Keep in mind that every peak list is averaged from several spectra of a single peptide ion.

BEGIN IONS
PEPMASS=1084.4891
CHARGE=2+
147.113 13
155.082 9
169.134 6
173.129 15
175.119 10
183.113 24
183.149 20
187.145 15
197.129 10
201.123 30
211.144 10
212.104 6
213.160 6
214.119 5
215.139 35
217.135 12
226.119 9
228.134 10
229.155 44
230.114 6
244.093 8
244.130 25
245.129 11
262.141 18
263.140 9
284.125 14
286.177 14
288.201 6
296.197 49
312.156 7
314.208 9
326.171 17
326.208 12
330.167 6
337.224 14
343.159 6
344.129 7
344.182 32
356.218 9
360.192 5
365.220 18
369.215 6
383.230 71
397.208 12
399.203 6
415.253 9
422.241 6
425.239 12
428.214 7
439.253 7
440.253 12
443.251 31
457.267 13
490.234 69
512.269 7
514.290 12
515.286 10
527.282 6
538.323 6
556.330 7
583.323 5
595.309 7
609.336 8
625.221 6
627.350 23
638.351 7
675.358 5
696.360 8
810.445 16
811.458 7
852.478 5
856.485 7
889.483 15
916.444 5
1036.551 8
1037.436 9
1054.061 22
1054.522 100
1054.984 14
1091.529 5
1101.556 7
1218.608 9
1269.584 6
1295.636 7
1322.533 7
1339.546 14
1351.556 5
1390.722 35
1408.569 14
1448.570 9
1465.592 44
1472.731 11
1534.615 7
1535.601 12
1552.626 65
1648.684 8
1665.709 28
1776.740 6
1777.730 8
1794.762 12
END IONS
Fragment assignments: y1 +K at 147.113 | y2 +D at 262.141 | y4 +PM at 490.234 | b2 +VT at 201.123 | b3 +L at 314.208 | b4 +E at 443.251 | b5 +L at 556.330 | y2-18 at 244.130 | b2-18 at 183.113 | b3-18 at 296.197 | b4-18 at 425.239 | b5-18 at 538.323 | a2 at 173.129 | a4 at 415.253 | int. ADG at 244.093 | int. ELS-18 at 312.156 | int. PID at 326.171 | int. ELS at 330.167 | int. PMD at 344.129 | int. TLE at 344.182 | int. LEL at 356.218 | int. PIDA at 397.208 | int. TLEL at 457.267
Peptide: VTLELSGC(+57.02)PIDADGFCPMDK (90%)
Mods: carbamidomethylation on C8 | Formula: C92H146N22O32S3 | Theoretical neutral mass: 2166.9636 Da | Explained intensity: 29% | Cleavages seen: 7 of 19 | Protein match: Glucose-1-phosphatase (agp, P19926) | Species: Escherichia coli | Residues whose order the peaks leave open: V1-T2, S6-C16, P17-M18

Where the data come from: Species: Escherichia coli. These are HCD spectra.